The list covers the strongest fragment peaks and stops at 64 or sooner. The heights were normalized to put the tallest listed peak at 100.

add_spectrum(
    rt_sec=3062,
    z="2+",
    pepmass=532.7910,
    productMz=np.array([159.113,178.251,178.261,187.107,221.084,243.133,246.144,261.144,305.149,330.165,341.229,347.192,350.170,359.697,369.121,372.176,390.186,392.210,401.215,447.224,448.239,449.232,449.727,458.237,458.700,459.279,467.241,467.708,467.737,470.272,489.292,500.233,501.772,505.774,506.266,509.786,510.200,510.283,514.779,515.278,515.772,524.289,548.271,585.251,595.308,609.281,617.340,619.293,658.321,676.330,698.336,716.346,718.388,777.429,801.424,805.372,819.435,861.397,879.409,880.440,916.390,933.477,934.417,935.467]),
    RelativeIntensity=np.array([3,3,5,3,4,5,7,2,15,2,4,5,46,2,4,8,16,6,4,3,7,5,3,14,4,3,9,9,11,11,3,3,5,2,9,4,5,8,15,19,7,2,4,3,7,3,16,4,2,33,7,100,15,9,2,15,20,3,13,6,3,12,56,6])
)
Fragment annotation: 246.14 is y2, 347.19 is y3, 448.24 is y4, 595.31 is y5, 341.23 is b3, 470.27 is b4, 617.34 is b5, 718.39 is b6, 359.70 is b6^2, 819.44 is b7, 933.48 is b8, 467.24 is b8^2, 330.17 is y3-NH3, 801.42 is b7-H2O, 401.22 is b7-H2O^2, 458.24 is b8-H2O^2
ID: RIAEFTTNL
How sure: 0.99
Modified residues: none
Cleavages seen: 6 of 8
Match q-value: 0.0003
Protein: Myosin-9 (MYH9, P35579)
Organism: Homo sapiens
Observed mass: 1063.567 Da
Stretches of unproven order: R1-A3
Probably co-isolated: SVYPTQEEL, charge 2, m/z 533.26; its peaks: 187.11 is b2, 261.14 is y2, 350.17 is b3, 390.19 is y3, 447.22 is b4, 548.27 is b5, 619.29 is y5, 676.33 is b6, 716.35 is y6, 805.37 is b7, 879.41 is y7, 934.42 is b8

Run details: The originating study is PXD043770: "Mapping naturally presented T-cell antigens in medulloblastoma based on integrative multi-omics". Taxonomy: Homo sapiens. Recorded for this sample: material: brain tumor tissue; clinical group: medulloblastoma; extract: HLA class I immunoprecipitation (W6/32). No protease step here; the peptides were measured undigested. Fragmentation was carried out by CID, with Orbitrap Fusion Lumos as the instrument.